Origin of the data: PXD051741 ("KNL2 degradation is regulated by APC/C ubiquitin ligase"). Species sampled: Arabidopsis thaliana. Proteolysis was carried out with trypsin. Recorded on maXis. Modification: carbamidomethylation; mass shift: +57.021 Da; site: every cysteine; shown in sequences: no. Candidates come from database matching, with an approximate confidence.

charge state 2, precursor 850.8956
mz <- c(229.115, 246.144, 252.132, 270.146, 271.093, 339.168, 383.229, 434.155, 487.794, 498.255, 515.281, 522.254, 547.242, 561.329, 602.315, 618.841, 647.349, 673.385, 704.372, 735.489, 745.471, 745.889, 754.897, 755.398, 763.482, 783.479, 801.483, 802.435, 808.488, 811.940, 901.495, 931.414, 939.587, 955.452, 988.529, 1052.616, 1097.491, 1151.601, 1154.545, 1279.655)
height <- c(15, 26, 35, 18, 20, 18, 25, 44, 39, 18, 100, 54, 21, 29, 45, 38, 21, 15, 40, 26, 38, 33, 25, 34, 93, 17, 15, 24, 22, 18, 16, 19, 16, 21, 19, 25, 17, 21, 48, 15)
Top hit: [Delta:H(2)C(2)]-EDYLAQNAFTPYDK - uncertain, 40%
Ions assigned: [(271.093, "b2"), (434.155, "b3"), (522.254, "y4"), (547.242, "b4"), (931.414, "b8"), (955.452, "y8"), (1154.545, "y10")]